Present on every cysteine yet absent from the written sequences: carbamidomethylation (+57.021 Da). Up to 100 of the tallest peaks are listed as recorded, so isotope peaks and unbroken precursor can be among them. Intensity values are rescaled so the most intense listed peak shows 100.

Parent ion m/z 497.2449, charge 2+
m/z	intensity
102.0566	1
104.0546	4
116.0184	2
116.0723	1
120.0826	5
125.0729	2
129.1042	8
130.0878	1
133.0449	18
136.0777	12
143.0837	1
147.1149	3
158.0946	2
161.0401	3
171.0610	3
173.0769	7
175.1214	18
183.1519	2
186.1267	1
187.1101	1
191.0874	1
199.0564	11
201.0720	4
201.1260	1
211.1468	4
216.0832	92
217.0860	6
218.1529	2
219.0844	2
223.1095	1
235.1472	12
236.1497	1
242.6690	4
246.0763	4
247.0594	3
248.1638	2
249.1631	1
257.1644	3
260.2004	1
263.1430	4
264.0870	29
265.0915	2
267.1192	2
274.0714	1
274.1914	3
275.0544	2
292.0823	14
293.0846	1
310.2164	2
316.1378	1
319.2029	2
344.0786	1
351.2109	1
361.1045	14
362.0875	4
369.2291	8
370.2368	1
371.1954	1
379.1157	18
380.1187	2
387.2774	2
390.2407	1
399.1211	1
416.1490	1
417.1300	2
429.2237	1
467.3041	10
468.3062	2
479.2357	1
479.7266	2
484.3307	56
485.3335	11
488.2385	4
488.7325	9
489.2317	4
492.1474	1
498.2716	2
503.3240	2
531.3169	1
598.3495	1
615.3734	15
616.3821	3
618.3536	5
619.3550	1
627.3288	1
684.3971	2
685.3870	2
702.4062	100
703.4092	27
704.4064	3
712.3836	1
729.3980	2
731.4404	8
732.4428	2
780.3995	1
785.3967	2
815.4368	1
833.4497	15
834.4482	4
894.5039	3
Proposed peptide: CMSMPLVR
Estimated confidence: confident
Other contenders: none found
Mods: only the fixed ones; Molecular formula: C40H72N12O11S3; Error: +14.8 ppm; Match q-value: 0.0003; Protein's organism: Carnobacterium divergens; Order not fixed by the main ion series: none
Peak identities:
- 175.1214: y1
- 274.1914: y2
- 387.2774: y3
- 484.3307: y4
- 242.6690: y4^2
- 615.3734: y5
- 702.4062: y6
- 833.4497: y7
- 292.0823: b2
- 379.1157: b3
- 158.0946: y1-NH3
- 257.1644: y2-NH3
- 467.3041: y4-NH3
- 598.3495: y5-NH3
- 684.3971: y6-H2O
- 815.4368: y7-H2O
- 274.0714: b2-H2O
- 361.1045: b3-H2O
- 492.1474: b4-H2O
- 133.0449: a1
- 264.0870: a2
- 488.2385: prec-H2O^2
- 488.7325: prec-NH3^2
- 183.1519: PL-CO internal
- 191.0874: MS-CO internal
- 201.0720: MS-H2O internal
- 211.1468: PL internal
- 219.0844: MS internal
- 310.2164: PLV internal
- 316.1378: SMP internal
- 429.2237: SMPL internal
- 104.0546: imm(M)
- 265.0915: a2 13C
- 293.0846: b2 13C
- 380.1187: b3 13C
- 468.3062: y4-NH3 13C
- 485.3335: y4 13C
- 489.2317: prec-NH3^2 13C
- 616.3821: y5 13C
- 703.4092: y6 13C
- 704.4064: y6 13C2
- 834.4482: y7 13C
Probable second peptide in the scan: VYIDLAATK [z=2] - y1 147.1149, y2 248.1638, b2 263.1430, y3 319.2029, y4 390.2407, y5 503.3240, y6 618.3536, y7 731.4404, y8 894.5039

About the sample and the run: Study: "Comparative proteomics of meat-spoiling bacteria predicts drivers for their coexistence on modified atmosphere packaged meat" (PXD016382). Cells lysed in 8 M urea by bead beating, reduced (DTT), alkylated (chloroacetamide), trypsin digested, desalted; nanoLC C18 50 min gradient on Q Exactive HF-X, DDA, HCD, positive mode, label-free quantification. Proteolysis was carried out with trypsin. Mass spectrometer: Q Exactive HF-X. Fragmentation method: HCD.